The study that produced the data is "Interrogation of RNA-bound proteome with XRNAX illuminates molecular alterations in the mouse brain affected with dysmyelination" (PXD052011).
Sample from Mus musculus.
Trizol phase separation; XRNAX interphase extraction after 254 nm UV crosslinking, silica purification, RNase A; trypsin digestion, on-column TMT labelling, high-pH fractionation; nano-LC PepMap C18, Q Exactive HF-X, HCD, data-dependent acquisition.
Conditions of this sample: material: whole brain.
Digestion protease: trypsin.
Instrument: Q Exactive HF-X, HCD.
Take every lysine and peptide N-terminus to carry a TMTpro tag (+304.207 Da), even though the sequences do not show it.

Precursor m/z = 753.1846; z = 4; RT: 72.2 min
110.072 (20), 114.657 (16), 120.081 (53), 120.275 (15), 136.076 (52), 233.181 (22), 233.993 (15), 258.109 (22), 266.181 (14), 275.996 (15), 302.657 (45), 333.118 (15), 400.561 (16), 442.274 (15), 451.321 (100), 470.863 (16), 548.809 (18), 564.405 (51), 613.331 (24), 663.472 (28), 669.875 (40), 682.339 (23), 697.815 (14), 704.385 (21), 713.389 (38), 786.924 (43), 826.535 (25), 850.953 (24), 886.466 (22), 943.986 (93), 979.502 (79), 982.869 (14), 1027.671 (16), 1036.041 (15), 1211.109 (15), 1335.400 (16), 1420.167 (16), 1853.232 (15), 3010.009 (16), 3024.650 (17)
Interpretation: DKEDELSFQEGAIIYVIK
Confidence in the match: very high
Modifications: only the fixed ones
Elemental formula: C119[13C]21H224N24[15N]6O41
Calculated monoisotopic mass: 3008.6892 Da
Error: +6.7 ppm
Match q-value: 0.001
From protein: Abl interactor 2 (Abi2, P62484)
Position in protein: 398-415
Observed mass: 3008.709 Da
Stretches of unproven order: D1-D4, E10-G11
Identified fragments:
120.08	F immonium
136.08	Y immonium
258.11	QE internal
451.32	y(1)
548.81	b(4)^2
564.41	y(2)
613.33	b(5)^2
663.47	y(3)
669.88	b(6)^2
704.39	b(7)-H2O^2
713.39	b(7)^2
786.92	b(8)^2
826.54	y(4)
850.95	b(9)^2
943.99	b(11)^2
979.50	b(12)^2
1036.04	b(13)^2